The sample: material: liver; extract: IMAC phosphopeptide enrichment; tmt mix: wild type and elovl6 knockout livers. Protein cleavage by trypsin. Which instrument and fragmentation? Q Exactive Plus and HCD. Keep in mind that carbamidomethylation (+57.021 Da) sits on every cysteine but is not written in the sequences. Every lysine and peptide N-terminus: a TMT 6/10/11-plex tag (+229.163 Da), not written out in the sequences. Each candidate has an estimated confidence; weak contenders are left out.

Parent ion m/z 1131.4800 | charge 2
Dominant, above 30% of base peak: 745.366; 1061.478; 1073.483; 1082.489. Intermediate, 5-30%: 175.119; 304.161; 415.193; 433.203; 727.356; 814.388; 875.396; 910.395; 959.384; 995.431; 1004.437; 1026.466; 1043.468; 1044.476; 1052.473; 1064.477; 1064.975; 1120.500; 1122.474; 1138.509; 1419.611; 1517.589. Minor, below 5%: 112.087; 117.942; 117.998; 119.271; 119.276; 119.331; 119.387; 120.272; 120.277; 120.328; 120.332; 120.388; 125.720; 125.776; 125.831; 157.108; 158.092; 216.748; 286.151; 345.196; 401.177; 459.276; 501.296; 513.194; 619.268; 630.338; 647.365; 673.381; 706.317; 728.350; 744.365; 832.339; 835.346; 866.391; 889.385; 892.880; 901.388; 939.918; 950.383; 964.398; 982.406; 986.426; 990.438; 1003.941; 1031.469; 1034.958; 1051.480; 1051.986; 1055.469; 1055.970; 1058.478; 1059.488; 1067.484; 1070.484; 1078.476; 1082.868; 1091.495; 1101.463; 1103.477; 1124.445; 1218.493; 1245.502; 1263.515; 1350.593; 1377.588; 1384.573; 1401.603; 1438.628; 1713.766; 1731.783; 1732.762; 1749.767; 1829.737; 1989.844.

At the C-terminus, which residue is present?
Arginine (R)

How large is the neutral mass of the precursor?
Evaluating 2 × (m/z − 1.00728) gives 2260.945 Da.

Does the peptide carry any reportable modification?
Yes. Modification list: phosphorylation on S5.

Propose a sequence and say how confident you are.
DREDS(ph)PDRFSEADEER (very strong, 99%)

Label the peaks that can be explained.
mz,ion
112.087,Imm-R-NH3
157.108,y1-H2O
158.092,y1-NH3
175.119,y1
286.151,y2-H2O
304.161,y2
345.196,b1
401.177,internal-RED
415.193,y3-H2O
433.203,y3
501.296,b2
619.268,y5
630.338,b3
727.356,b4-H2O
745.366,b4
814.388,b5-H3PO4
832.339,y14-H3PO4^2+
835.346,y7
866.391,b13-H3PO4^2+
910.395,y15-H3PO4^2+
950.383,y15-H2O^2+
959.384,y15^2+
964.398,y8-H2O
982.406,y8
995.431,b15-H3PO4^2+
1026.466,b7-H3PO4
1082.489,parent-H3PO4^2+
1120.500,y9-H2O
1122.474,parent-H2O^2+
1124.445,b7
1138.509,y9
1263.515,b8-NH3
1350.593,y11
1419.611,y12-H3PO4
1517.589,y12
1731.783,b13-H3PO4
1829.737,b13
1989.844,b15-H3PO4

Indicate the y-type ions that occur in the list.
y1, y2, y3, y5, y7, y8, y9, y11, y12 and y15.

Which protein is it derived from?
Clathrin interactor 1a (clint1a, Q6DRL7), residues 225 to 240.